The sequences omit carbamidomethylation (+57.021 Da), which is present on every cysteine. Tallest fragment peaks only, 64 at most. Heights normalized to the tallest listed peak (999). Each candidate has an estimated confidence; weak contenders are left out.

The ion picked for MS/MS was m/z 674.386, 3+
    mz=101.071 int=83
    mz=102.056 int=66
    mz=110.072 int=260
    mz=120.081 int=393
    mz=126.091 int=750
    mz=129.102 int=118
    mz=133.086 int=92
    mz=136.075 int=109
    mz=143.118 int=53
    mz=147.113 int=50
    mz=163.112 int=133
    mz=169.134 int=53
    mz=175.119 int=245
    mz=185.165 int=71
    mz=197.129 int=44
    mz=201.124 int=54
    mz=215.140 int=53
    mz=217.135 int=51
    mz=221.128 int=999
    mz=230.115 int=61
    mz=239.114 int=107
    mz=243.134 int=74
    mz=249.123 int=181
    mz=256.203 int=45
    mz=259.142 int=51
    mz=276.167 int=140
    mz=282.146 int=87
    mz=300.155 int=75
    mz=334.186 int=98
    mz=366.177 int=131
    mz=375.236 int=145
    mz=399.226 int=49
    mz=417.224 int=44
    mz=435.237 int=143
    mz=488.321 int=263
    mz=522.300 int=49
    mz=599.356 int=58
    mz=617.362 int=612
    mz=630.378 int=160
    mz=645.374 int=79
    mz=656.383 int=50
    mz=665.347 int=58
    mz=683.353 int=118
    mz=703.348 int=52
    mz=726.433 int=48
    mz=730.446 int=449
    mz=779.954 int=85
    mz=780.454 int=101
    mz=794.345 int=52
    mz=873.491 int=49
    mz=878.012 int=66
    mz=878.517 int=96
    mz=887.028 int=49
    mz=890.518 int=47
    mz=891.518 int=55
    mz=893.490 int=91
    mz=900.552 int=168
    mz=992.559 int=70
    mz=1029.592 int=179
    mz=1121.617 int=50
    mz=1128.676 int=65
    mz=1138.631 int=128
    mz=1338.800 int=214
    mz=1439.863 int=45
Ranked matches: {"TFPVHTPIVEK[Acetyl]IELVTR": 0.99}
Theoretical neutral mass: 2020.1357 Da; From protein: Large ribosomal subunit protein bL19 (rplS, P0A477); Taxon: Streptomyces coelicolor
Annotation: 102.056 = E immonium | 110.072 = H immonium | 120.081 = F immonium | 126.091 = K(ac)-NH3 immonium | 143.118 = K(ac) immonium | 169.134 = int(PV-CO) | 175.119 = y1 | 197.129 = int(PV) | 201.124 = int(VT) | 215.140 = int(IE-CO) | 221.128 = a2 | 239.114 = int(HT) | 243.134 = int(IE) | 249.123 = b2 | 259.142 = y2-NH3 | 276.167 = y2 | 282.146 = int(EK[Acetyl]-H2O) | 300.155 = int(EK[Acetyl]) | 334.186 = int(PVH) | 375.236 = y3 | 399.226 = int(VEK[Acetyl]) | 435.237 = int(PVHT) | 488.321 = y4 | 599.356 = y5-H2O | 617.362 = y5 | 645.374 = int(PVHTPI) | 665.347 = b6-H2O | 683.353 = b6 | 730.446 = y6 | 779.954 = y13-H2O++ | 780.454 = y13-H2O++ isotope | 873.491 = b15++ | 878.012 = y15-H2O++ | 878.517 = y15-H2O++ isotope | 893.490 = b8 | 900.552 = y7 | 992.559 = b9 | 1029.592 = y8 | 1338.800 = y11 | 1439.863 = y12

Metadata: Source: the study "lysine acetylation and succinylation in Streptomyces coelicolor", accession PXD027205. The sample was obtained from Streptomyces coelicolor. Experimental condition: strain: M145; material: mycelium cells; medium: TSB with 50 mM glucose; time: log phase, 2 days. The enzyme used for digestion was trypsin. MS instrument: Q Exactive HF-X | fragmentation: HCD.